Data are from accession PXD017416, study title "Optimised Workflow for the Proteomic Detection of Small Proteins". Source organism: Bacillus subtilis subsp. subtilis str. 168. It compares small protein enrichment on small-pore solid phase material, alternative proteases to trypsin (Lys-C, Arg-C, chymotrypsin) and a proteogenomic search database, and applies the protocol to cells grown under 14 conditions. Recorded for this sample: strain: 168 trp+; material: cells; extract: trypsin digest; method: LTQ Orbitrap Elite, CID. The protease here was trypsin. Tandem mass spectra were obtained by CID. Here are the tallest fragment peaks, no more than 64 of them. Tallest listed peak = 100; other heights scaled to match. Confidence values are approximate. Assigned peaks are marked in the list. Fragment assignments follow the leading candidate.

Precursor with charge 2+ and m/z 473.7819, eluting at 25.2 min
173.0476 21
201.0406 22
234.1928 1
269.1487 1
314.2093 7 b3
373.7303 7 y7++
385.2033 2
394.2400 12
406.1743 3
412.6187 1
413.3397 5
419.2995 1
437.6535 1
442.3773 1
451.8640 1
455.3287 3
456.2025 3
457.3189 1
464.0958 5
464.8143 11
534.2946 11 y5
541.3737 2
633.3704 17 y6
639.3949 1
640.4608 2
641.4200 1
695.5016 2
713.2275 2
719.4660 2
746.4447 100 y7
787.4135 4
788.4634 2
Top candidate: TVLVQTASK - 45%